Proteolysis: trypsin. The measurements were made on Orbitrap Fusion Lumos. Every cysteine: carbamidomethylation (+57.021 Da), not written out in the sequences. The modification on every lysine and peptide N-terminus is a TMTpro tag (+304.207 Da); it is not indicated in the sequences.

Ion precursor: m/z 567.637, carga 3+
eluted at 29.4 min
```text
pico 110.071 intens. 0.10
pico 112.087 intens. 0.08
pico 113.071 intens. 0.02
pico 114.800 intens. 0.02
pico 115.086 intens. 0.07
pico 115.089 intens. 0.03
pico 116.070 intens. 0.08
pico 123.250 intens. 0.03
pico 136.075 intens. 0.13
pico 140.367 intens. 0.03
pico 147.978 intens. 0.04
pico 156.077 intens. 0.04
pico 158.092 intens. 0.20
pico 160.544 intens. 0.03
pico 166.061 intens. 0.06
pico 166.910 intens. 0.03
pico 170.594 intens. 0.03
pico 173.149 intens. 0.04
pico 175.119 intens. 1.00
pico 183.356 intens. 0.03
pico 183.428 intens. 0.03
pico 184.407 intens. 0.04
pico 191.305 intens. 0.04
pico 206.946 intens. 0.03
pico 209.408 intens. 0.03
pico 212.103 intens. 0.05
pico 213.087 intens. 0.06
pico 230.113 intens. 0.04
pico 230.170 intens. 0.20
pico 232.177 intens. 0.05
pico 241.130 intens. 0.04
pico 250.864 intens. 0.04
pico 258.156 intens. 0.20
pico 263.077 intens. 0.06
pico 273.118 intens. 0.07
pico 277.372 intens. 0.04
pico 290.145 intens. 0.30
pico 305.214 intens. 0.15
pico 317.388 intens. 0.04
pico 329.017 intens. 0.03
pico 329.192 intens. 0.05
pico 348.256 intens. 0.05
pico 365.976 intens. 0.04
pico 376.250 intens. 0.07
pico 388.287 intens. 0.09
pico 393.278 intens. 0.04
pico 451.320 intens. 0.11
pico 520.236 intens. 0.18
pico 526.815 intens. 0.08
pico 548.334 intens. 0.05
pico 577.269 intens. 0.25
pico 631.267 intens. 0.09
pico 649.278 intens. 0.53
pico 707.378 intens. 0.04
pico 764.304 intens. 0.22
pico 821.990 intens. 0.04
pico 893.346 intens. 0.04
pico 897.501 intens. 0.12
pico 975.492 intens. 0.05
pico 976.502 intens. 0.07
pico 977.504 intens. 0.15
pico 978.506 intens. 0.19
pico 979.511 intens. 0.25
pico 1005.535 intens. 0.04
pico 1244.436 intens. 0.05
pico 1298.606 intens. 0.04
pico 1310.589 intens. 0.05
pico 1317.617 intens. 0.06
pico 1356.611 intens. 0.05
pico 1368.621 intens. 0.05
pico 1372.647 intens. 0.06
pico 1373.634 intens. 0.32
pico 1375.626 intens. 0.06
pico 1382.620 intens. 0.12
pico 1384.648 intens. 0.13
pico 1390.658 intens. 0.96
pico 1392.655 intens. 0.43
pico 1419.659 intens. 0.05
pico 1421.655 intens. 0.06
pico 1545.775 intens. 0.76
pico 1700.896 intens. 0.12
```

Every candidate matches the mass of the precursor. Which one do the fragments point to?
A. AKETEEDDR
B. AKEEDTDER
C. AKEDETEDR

AKEDETEDR, option C.

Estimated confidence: 99%
Ions assigned:
112.087,imm(R-17)
158.092,y1-17
175.119,y1
273.118,y2-17
290.145,y2
305.214,tag ion
348.256,a1
376.250,b1
520.236,y4
526.815,b4^2
631.267,y5-18
649.278,y5
764.304,y6
893.346,y7
1700.896,precursor